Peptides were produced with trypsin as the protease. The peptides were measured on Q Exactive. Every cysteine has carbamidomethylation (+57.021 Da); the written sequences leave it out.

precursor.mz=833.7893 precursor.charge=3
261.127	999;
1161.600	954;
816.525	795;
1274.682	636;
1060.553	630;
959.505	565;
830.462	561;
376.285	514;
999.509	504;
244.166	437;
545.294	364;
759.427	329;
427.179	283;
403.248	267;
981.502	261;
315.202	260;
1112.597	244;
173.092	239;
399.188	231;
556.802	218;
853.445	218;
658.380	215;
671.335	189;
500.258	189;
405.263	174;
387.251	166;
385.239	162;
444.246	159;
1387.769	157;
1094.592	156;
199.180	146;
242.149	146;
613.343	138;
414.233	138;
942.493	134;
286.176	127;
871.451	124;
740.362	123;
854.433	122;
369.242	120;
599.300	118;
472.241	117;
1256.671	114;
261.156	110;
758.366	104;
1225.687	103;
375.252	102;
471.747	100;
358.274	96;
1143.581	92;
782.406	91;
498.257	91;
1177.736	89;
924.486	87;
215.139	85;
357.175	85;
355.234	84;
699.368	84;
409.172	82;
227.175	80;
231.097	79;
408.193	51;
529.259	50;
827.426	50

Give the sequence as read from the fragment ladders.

The uncharged mass of the precursor at m/z 833.7893 (3+) is 2498.346 Da.

Beginning at water plus a proton (19.018), read the y ions from the C-terminus:
y2 244.166: +225.148 = a gap that could be K + P
y3 315.202: +71.036 = A
y4 444.246: +129.044 = E
y5 545.294: +101.048 = T
y6 658.380: +113.086 = L/I
y7 759.427: +101.047 = T
y8 830.462: +71.035 = A
y9 959.505: +129.043 = E
y10 1060.553: +101.048 = T
y11 1161.600: +101.047 = T
y12 1274.682: +113.082 = L/I
y13 1387.769: +113.087 = L/I
From the last y ion up to MH+: 1111.58 = a gap, not read here

The b series is read from the N-terminus and starts from a proton (1.007):
b2 173.092: +172.085 = a gap that could be A + T
b3 286.176: +113.084 = L/I
b4 414.233: +128.057 = Q
b5 529.259: +115.026 = D
b7 671.335: +142.076 = a mass that would fit A + A
b8 758.366: +87.031 = S
b9 871.451: +113.085 = L/I
b10 942.493: +71.042 = A
b11 999.509: +57.016 = G
b12 1112.597: +113.088 = L/I
b13 1225.687: +113.090 = L/I

Putting the steps together: (172.085 Da)LQD(142.076 Da)SLAGLLLTTEATLTEA(225.148 Da). This is not a full sequence. Read L as L or I.

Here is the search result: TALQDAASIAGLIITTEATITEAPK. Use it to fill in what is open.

The gap of 172.085 is TA, calculated 172.085.
The gap of 142.076 is AA, calculated 142.074.
The gap of 225.148 is PK, calculated 225.148.
Peptide mass: 2498.348 Da (calculated).

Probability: 99%
Peak identities: [(244.166, "y2"), (315.202, "y3"), (444.246, "y4"), (545.294, "y5"), (658.380, "y6"), (759.427, "y7"), (830.462, "y8"), (959.505, "y9"), (1060.553, "y10"), (1161.600, "y11"), (1274.682, "y12"), (1387.769, "y13"), (173.092, "b2"), (286.176, "b3"), (414.233, "b4"), (529.259, "b5"), (671.335, "b7"), (758.366, "b8"), (871.451, "b9"), (942.493, "b10"), (999.509, "b11"), (1112.597, "b12"), (1225.687, "b13"), (471.747, "y9-NH3++"), (1143.581, "y11-H2O"), (1256.671, "y12-H2O"), (740.362, "b8-H2O"), (853.445, "b9-H2O"), (854.433, "b9-NH3"), (924.486, "b10-H2O"), (981.502, "b11-H2O"), (1094.592, "b12-H2O"), (199.180, "LI-CO internal"), (215.139, "IT internal"), (227.175, "LI internal"), (231.097, "TE internal"), (242.149, "LQ internal"), (355.234, "IAGL internal"), (357.175, "LQD internal"), (399.188, "TEAP internal")]